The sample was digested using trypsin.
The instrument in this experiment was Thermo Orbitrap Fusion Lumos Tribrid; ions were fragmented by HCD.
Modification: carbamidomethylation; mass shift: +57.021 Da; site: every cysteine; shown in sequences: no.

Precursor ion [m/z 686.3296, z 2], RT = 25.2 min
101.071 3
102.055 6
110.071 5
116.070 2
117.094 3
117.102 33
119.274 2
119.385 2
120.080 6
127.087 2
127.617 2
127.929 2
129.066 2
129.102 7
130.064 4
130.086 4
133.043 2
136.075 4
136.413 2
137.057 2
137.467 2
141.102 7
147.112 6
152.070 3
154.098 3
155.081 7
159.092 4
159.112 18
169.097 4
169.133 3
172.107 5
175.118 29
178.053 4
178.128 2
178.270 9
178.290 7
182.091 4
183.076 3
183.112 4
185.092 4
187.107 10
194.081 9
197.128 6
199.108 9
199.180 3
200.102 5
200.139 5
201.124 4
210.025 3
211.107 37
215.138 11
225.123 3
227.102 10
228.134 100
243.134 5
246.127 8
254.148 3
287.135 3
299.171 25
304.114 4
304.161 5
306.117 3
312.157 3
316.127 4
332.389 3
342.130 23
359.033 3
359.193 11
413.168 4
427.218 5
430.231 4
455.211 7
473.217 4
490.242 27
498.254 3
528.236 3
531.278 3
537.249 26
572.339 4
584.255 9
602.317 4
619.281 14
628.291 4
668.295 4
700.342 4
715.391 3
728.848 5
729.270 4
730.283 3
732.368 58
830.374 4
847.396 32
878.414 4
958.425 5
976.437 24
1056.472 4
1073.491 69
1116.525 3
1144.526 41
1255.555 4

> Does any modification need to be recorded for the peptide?
No.

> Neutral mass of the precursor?
Subtract 1.00728 from the m/z and multiply the result by 2: 1370.645 Da.

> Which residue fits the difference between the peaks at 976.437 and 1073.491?
The gap amounts to 97.054; the matching residue is proline (P) at residue mass 97.053.

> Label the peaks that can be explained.
* 101.071 = Imm-Q
* 102.055 = Imm-E
* 141.102 = int. AP-CO
* 159.092 = Imm-W
* 169.097 = int. AP
* 172.107 = int. QA-CO
* 175.118 = y1
* 199.108 = int. PE-CO
* 200.102 = int. QA
* 200.139 = a2
* 211.107 = b2-NH3
* 215.138 = int. LE-CO
* 225.123 = int. LE-H2O
* 227.102 = int. PE
* 228.134 = b2
* 243.134 = int. LE
* 287.135 = y2-NH3
* 299.171 = b3
* 304.161 = y2
* 316.127 = int. EW
* 342.130 = int. PED
* 413.168 = int. APED
* 455.211 = int. PEDL
* 473.217 = y3-NH3
* 490.242 = y3
* 537.249 = y8++
* 584.255 = int. PEDLE
* 619.281 = y4
* 732.368 = y5
* 830.374 = y6-NH3
* 847.396 = y6
* 958.425 = y7-H2O
* 976.437 = y7
* 1056.472 = y8-NH3
* 1073.491 = y8
* 1144.526 = y9
* 1255.555 = y10-NH3

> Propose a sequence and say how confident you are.
VQAPEDLEWER
Assignment confidence: 0.99